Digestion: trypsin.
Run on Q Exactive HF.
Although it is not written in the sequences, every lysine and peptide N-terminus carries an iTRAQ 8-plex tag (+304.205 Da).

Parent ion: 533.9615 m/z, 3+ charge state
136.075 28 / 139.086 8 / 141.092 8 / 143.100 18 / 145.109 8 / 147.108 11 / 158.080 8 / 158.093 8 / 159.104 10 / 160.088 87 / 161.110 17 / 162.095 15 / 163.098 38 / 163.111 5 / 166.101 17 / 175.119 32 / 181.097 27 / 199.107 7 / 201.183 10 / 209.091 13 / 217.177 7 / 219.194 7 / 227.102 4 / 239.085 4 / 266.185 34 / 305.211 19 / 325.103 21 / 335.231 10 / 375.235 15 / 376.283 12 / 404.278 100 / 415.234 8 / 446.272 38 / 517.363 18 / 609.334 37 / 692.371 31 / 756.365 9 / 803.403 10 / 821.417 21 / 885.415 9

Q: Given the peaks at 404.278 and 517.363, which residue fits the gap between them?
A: The two peaks differ by 113.085; this matches leucine or isoleucine (L/I), residue mass 113.084.

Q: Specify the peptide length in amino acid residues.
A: 11 residues long.

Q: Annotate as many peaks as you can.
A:
Imm-Y 136.08
y1-NH3 158.09
y1 175.12
tag ion 305.21
y3 375.24
a1 376.28
b1 404.28
y4 446.27
b2 517.36
y5 609.33
y6-CH4SO 692.37
y6 756.37
y7-CH4SO 821.42
y7 885.42

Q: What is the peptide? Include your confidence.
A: VLTPEM(ox)YASLR - 0.99

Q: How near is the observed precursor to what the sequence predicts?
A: The calculated m/z equals 533.9621; accordingly, the error equals -1.1 ppm.

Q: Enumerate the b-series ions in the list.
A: b1 and b2.

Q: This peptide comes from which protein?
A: creatine kinase (CKB, A0A3Q1GAZ8), residues 33 to 43.